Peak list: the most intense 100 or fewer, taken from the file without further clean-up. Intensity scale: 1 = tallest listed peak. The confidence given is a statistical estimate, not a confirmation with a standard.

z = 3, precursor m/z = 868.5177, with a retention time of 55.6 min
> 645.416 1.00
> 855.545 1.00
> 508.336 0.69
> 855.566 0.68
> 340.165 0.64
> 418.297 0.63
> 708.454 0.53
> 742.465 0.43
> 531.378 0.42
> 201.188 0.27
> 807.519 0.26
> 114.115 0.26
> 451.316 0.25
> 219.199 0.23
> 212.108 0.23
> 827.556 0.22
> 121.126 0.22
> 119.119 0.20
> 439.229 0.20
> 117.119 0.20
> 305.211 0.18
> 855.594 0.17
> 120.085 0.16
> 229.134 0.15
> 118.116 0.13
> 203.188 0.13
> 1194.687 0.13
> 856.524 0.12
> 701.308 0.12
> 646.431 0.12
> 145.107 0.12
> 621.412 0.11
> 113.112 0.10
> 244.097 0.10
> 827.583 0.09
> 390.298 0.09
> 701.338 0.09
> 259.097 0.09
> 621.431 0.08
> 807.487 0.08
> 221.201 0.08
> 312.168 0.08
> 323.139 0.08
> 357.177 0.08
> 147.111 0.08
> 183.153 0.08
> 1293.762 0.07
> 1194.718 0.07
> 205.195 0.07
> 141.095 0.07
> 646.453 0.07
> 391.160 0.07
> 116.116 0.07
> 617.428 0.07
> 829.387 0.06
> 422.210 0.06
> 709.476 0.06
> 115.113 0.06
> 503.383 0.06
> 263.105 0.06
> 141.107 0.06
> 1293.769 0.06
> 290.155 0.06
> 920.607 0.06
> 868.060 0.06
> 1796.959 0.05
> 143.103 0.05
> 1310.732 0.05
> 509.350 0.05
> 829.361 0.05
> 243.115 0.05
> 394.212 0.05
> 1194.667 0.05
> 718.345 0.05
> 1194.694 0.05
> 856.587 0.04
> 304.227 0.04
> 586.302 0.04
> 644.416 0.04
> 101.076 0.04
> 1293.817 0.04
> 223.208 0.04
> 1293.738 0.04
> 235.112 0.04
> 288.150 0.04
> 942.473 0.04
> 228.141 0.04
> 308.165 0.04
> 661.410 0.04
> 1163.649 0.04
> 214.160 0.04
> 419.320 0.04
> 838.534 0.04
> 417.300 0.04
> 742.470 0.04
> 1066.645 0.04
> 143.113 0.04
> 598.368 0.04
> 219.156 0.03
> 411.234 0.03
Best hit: [iTRAQ8plex]-LLNPIPNQVFDQLVSIGK[iTRAQ8plex] - 0.99
PTMs: an iTRAQ 8-plex tag on the N-terminus and an iTRAQ 8-plex tag on K18
Formula: C106[13C]14H199N29[15N]2O32
Calculated monoisotopic mass: 2602.5308 Da
Error: +0.2 ppm
Share of listed intensity explained: 47%
Cleavages seen: 14 of 17
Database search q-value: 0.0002
Precursor neutral mass: 2602.531 Da
Assigned peaks: 113.11 tag reporter | 114.12 tag reporter | 115.11 tag reporter | 116.12 tag reporter | 117.12 tag reporter | 118.12 tag reporter | 119.12 tag reporter | 305.21 tag ion | 357.18 int DQL | 390.30 a1 | 391.16 int FDQ | 418.30 b1 | 439.23 int PNQV | 451.32 y1 | 503.38 a2 | 508.34 y2 | 531.38 b2 | 617.43 a3 | 621.43 y3 | 645.42 b3 | 708.45 y4 | 742.47 b4 | 807.52 y5 | 838.53 b5-NH3 | 855.57 b5 | 920.61 y6 | 1066.65 b7 | 1194.72 b8 | 1293.74 y9-NH3 | 1293.77 b9 | 1310.73 y9

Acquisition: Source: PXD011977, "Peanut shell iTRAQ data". The sample comes from Arachis hypogaea. Proteolysis was carried out with trypsin. Data were collected on TripleTOF 5600.